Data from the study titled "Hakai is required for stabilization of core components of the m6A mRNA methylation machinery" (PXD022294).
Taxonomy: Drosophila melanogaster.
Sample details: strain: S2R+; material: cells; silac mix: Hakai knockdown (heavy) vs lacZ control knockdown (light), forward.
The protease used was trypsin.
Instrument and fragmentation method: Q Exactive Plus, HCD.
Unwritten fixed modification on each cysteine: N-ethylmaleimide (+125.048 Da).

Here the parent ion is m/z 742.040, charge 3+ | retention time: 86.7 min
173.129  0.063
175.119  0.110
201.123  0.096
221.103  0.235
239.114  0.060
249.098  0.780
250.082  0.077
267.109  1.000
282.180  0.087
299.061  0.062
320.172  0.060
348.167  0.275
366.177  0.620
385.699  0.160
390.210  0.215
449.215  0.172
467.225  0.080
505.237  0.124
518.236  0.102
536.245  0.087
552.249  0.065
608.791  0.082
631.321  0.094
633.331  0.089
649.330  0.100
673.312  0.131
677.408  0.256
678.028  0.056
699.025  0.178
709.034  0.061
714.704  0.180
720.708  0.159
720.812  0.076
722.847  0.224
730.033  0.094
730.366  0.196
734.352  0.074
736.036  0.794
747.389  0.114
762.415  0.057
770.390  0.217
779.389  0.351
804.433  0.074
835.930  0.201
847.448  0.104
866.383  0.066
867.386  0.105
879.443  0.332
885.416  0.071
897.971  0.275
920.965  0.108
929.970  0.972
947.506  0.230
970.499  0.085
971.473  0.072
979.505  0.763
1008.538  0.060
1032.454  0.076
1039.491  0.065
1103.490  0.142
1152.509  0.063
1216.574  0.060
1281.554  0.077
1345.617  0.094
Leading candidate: EHVTSILVEIAM(+15.99)DHKDSQR
How sure: firm, 99%
Modified residues: oxidation on M12; Molecular formula: C93H154N28O33S; Monoisotopic mass: 2223.0954 Da; Cleavages seen: 17 of 18; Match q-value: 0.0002; Observed mass: 2223.098 Da
Identified fragments: 173.129 -> internal VT-CO; 175.119 -> y1+; 201.123 -> internal VT; 239.114 -> a2+; 249.098 -> b2-H2O+; 267.109 -> b2+; 348.167 -> b3-H2O+; 366.177 -> b3+; 385.699 -> y6++; 390.210 -> y3+; 449.215 -> b4-H2O+; 467.225 -> b4+; 505.237 -> y4+; 536.245 -> b5-H2O+; 552.249 -> y9++; 608.791 -> y10++; 633.331 -> y5+; 649.330 -> b6-H2O+; 673.312 -> y11++; 699.025 -> y18+++; 720.708 -> p-CH4SO+++; 722.847 -> y12++; 736.036 -> p-H2O+++; 747.389 -> y13-CH4SO++; 762.415 -> b7-H2O+; 770.390 -> y6+; 779.389 -> y13++; 835.930 -> y14++; 847.448 -> y15-CH4SO++; 879.443 -> y15++; 885.416 -> y7+; 897.971 -> y16-CH4SO++; 920.965 -> y16-H2O++; 929.970 -> y16++; 947.506 -> y17-CH4SO++; 970.499 -> y17-H2O++; 979.505 -> y17++; 1008.538 -> b9+; 1032.454 -> y8+; 1039.491 -> y9-CH4SO+; 1103.490 -> y9+; 1216.574 -> y10+; 1345.617 -> y11+